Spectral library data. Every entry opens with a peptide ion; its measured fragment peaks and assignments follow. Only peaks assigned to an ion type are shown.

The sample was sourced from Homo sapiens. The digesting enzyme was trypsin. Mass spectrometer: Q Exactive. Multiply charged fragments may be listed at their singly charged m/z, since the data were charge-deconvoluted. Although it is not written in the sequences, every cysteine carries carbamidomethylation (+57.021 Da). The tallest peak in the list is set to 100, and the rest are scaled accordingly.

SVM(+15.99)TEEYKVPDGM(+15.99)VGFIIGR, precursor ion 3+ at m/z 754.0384
187.11 5 b2
215.11 2 y2-NH3
232.14 6 y2
270.11 3 int. PDG
334.14 4 b3
345.22 3 y3
360.14 5 int. TEE
378.13 3 int. M(+15.99)TE
391.23 2 int. YKV
417.14 2 int. PDGM(+15.99)
458.31 5 y4
557.31 4 y11-CH4SO^2
589.31 6 y11^2
605.38 7 y5
662.40 54 y6
761.47 18 y7
901.53 34 y9-CH4SO
1016.55 5 y10-CH4SO
1113.61 100 y11-CH4SO
1177.60 35 y11
1212.67 12 y12-CH4SO
Probability correct: 99%

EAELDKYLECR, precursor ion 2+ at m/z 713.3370
183.08 21 b2-H2O
201.09 42 b2
244.13 7 int. DK
312.12 11 b3-H2O
318.12 4 y2-NH3
330.13 10 b3
335.15 48 y2
434.72 7 y6^2
464.19 24 y3
577.28 36 y4
704.34 7 precursor-H2O^2
740.34 100 y5
868.44 70 y6
983.46 83 y7
1096.54 16 y8
Probability correct: 99%

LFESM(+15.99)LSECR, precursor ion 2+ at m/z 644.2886
233.16 71 a2
261.16 22 b2
318.12 9 y2-NH3
335.15 37 y2
390.20 2 b3
464.19 14 y3
534.20 2 y4-NH3
551.22 49 y4
664.31 46 y5
747.34 19 y6-CH4SO
811.35 7 y6
834.38 89 y7-CH4SO
898.38 21 y7
963.42 100 y8-CH4SO
1027.42 18 y8
Probability correct: 99%